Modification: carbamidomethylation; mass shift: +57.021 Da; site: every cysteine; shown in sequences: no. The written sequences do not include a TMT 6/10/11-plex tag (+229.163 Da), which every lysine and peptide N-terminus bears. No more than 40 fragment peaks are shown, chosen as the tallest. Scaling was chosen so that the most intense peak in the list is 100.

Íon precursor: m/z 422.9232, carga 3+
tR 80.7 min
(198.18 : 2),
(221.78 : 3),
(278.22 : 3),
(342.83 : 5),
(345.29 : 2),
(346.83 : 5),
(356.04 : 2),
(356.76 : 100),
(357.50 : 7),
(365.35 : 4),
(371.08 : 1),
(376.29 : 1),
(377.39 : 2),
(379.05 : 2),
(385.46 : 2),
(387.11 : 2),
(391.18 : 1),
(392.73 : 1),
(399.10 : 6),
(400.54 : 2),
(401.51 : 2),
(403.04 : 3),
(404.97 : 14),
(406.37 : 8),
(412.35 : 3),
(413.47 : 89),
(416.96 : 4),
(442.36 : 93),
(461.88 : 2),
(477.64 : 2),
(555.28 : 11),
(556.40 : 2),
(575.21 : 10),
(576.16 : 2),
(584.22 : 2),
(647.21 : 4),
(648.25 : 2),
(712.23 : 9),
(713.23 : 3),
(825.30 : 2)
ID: TMIHIPGLR
Match confidence: 99%
Could also be: none
Formula: C54[13C]4H100N15[15N]O13S
Monoisotopic mass: 1265.7481 Da
Precursor mass error: -0.3 ppm
Bond coverage: 4 of 8
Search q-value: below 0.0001
Protein match: Adenomatous polyposis coli protein (Apc, Q61315)
Species: Mus musculus
Neutral mass: 1265.748 Da
Residues whose order the peaks leave open: T1-M2, P6-R9
Ion assignments:
(198.18 : 2) = ?,
(221.78 : 3) = y4^2,
(278.22 : 3) = y5^2,
(342.83 : 5) = ?,
(345.29 : 2) = ?,
(346.83 : 5) = y6^2,
(356.04 : 2) = ?,
(356.76 : 100) = b4^2,
(357.50 : 7) = ?,
(365.35 : 4) = ?,
(371.08 : 1) = ?,
(376.29 : 1) = ?,
(377.39 : 2) = ?,
(379.05 : 2) = ?,
(385.46 : 2) = ?,
(387.11 : 2) = ?,
(391.18 : 1) = ?,
(392.73 : 1) = ?,
(399.10 : 6) = ?,
(400.54 : 2) = ?,
(401.51 : 2) = ?,
(403.04 : 3) = y7^2,
(404.97 : 14) = ?,
(406.37 : 8) = ?,
(412.35 : 3) = ?,
(413.47 : 89) = b5^2,
(416.96 : 4) = parent-H2O^3,
(442.36 : 93) = y4,
(461.88 : 2) = ?,
(477.64 : 2) = ?,
(555.28 : 11) = y5,
(556.40 : 2) = y5 13C,
(575.21 : 10) = b3,
(576.16 : 2) = b3 13C,
(584.22 : 2) = ?,
(647.21 : 4) = ?,
(648.25 : 2) = ?,
(712.23 : 9) = b4,
(713.23 : 3) = b4 13C,
(825.30 : 2) = ?

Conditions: The specimen is from Mus musculus. Proteolytic enzyme: trypsin. Fragmentation was done with CID. Fragment m/z values are accurate only to about 0.5.